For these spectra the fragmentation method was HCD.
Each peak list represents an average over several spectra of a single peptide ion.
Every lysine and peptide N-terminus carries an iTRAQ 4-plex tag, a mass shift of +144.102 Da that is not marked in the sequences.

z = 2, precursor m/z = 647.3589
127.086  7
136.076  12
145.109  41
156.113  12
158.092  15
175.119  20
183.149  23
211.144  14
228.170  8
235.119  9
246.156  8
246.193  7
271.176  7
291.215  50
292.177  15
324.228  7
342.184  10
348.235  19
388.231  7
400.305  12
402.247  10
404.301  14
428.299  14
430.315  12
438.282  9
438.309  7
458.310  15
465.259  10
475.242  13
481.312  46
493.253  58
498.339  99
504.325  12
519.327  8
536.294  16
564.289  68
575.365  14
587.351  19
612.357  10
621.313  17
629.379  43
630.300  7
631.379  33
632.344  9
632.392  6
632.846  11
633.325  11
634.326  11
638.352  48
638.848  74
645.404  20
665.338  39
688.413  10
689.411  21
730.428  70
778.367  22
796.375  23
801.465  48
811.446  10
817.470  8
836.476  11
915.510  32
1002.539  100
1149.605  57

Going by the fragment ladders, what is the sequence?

The neutral mass of the precursor (m/z 647.3589, 2+) is 1292.703 Da.

y ladder, starting at 19.018 for water plus a proton, read from the C-terminus:
y1 175.119: +156.101 = R
y ion 498.339: +323.220 = an unread stretch
y ion 629.379: +131.040 = M
y ion 730.428: +101.049 = T
y ion 801.465: +71.037 = A
y ion 915.510: +114.045 = N
y ion 1002.539: +87.029 = S
From the final y ion to the whole peptide (MH+): 291.17 = F with the terminal +144.10

b ladder (N-terminus first), start = proton (1.007):
b1 292.177: +291.170 = F with the terminal +144.10
b3 493.253: +201.076 = a gap that could be N + S
b4 564.289: +71.036 = A
b5 665.338: +101.049 = T
b6 796.375: +131.037 = M

Sequence with mass gaps: FSNATM<gap 323.220>R.

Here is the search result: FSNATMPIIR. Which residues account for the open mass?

323.220 Da is PII, whose residues add up to 323.221.
The whole peptide comes to 1292.703 Da, against 1292.703 measured.

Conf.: almost certain
Peak labels:
ion	m/z
tag ion	145.11
y1-NH3	158.09
y1	175.12
int PI-CO	183.15
int PI	211.14
y2-NH3	271.18
b1	292.18
int PII	324.23
int MPI	342.18
a3	465.26
b3-H2O	475.24
y4-NH3	481.31
b3	493.25
y4	498.34
a4	536.29
b4	564.29
y5-NH3	612.36
y5	629.38
prec-H2O++	638.35
prec-NH3++	638.85
b5	665.34
y6	730.43
b6-H2O	778.37
b6	796.38
y7	801.47
y8	915.51
y9	1002.54